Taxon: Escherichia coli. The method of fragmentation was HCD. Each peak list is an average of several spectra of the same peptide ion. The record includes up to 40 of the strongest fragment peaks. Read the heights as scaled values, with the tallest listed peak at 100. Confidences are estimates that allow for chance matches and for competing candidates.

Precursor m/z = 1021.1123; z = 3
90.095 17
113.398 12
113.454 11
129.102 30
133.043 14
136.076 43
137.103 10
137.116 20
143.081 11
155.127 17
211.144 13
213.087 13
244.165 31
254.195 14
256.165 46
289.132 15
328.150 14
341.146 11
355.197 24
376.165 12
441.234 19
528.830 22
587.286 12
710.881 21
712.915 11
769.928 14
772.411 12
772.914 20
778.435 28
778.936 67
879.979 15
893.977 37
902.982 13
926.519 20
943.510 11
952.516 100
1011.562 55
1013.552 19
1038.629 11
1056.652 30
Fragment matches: y2 +PK (244.17), y8 (926.52), y9 +S (1013.55), b2 +C[+57.0215]K (289.13), b3 +S (376.17), y1-18 (129.10), y3-18 (355.20), a1 (133.04), imm Y (136.08)
Suggested sequence: C[+57.0215]KSPDQYGDNC[+57.0215]EVCGATYSPTELIEPK
Posterior probability: 0.60